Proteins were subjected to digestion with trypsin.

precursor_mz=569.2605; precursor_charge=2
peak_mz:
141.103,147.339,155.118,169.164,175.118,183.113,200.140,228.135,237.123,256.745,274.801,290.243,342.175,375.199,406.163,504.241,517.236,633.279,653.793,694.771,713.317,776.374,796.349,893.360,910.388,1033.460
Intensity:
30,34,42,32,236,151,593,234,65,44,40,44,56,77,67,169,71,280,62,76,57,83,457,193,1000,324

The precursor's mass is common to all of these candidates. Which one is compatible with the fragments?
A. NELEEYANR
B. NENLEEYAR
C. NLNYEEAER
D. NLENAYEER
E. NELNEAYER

Option: C; peptide: NLNYEEAER. b and y ion matches: 1 for A, 1 for B, 8 for C, 3 for D and 1 for E.

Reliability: 99%
Annotated peaks:
m/z 175.118: y1+
m/z 200.140: a2+
m/z 228.135: b2+
m/z 342.175: b3+
m/z 375.199: y3+
m/z 504.241: y4+
m/z 633.279: y5+
m/z 796.349: y6+
m/z 893.360: y7-NH3+
m/z 910.388: y7+